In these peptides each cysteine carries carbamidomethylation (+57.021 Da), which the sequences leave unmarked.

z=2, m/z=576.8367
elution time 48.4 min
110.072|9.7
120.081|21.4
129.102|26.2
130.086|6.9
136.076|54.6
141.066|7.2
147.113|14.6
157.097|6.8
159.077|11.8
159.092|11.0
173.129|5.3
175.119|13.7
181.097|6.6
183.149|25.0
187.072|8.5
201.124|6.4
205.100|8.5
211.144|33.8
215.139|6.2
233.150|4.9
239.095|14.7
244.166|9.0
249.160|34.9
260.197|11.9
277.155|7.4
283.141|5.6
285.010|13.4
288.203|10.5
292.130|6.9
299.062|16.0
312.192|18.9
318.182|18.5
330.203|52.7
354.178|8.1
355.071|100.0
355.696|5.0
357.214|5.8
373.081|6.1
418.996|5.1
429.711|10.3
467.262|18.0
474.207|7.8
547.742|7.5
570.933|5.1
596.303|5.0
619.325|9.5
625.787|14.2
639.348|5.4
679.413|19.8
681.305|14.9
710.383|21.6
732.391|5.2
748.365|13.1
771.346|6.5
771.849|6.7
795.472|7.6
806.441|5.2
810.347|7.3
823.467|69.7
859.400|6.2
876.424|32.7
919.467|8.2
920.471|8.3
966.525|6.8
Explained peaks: y(2)+ (233.150); y(3)+ (330.203); b(3)+ (357.214); b(6)+ (639.348); b(7)+ (710.383); b(7)++ (355.696); b(8)+ (823.467); y(2)-H2O+ (215.139); y(3)-H2O+ (312.192); b(2)-NH3+ (211.144); b(8)-NH3+ (806.441); a(8)+ (795.472); PGQ internal (283.141); PGQA internal (354.178); PGQAI internal (467.262)
Shortlist: {"KVEPGQAIPLT": 0.99}
Modifications: none | Calculated mass: 1151.6550 Da | Error: +3.3 ppm | Share of listed intensity explained: 28% | Cleavages seen: 5 of 10 | Peptide ends: one end was not made by the enzyme

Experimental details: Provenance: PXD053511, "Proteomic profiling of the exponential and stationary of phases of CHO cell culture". Source species: Cricetulus griseus. The sample: strain: CHO-K1GS (non-antibody producing); material: cell pellet; medium: CD FortiCHO with 4 mM L-glutamine; treatment: cycloheximide before harvest; dose: 100 µg/ml for 5 min; time: 96 h (exponential phase). The protease used was trypsin. Instrument: Orbitrap Eclipse; fragmentation: HCD.